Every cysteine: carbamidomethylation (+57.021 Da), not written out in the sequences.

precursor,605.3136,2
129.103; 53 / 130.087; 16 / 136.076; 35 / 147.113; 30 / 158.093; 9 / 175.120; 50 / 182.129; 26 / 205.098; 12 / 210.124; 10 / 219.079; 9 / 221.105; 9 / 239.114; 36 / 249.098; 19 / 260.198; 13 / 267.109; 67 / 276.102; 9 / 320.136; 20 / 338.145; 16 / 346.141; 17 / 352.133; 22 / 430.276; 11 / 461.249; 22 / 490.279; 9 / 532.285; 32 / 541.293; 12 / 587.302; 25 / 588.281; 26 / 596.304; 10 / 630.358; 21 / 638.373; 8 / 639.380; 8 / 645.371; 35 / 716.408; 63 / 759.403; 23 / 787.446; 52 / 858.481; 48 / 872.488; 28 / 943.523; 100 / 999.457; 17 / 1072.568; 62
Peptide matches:
1. HEALEAELAAR [very high]
PTMs: none
Formula: C51H84N16O18
Error: -1.9 ppm
Bond coverage: 7 of 10
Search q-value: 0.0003
Precursor neutral mass: 1208.613 Da
Annotation:
129.103; 53 <?> / 130.087; 16 <?> / 136.076; 35 <?> / 147.113; 30 <?> / 158.093; 9 <y1-NH3> / 175.120; 50 <y1> / 182.129; 26 <?> / 205.098; 12 <?> / 210.124; 10 <?> / 219.079; 9 <?> / 221.105; 9 <?> / 239.114; 36 <a2> / 249.098; 19 <b2-H2O> / 260.198; 13 <?> / 267.109; 67 <b2> / 276.102; 9 <?> / 320.136; 20 <b3-H2O> / 338.145; 16 <b3> / 346.141; 17 <?> / 352.133; 22 <?> / 430.276; 11 <y4> / 461.249; 22 <?> / 490.279; 9 <?> / 532.285; 32 <?> / 541.293; 12 <?> / 587.302; 25 <?> / 588.281; 26 <?> / 596.304; 10 <precursor-H2O²⁺> / 630.358; 21 <y6> / 638.373; 8 <?> / 639.380; 8 <?> / 645.371; 35 <?> / 716.408; 63 <?> / 759.403; 23 <y7> / 787.446; 52 <?> / 858.481; 48 <?> / 872.488; 28 <y8> / 943.523; 100 <y9> / 999.457; 17 <?> / 1072.568; 62 <y10>
Another precursor seems to contribute: FGM[Oxidation]AAALAGTQR/2 at m/z 605.31, with b2 205.098, b3 352.133, y4 461.249, y5 532.285, y6 645.371, y7 716.408, y8 787.446, y9 858.481

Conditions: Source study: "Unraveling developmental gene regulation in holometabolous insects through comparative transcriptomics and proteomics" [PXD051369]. In terms of species, the sample is from Bombyx mori. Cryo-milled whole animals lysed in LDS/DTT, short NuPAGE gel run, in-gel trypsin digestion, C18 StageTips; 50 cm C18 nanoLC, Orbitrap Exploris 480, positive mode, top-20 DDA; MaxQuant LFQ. Recorded for this sample: material: whole animal; time: pupa, day 3 post-pupation; stage: pupa. Protein cleavage by trypsin. The instrument in this experiment was Orbitrap Exploris 480; ions were fragmented by HCD.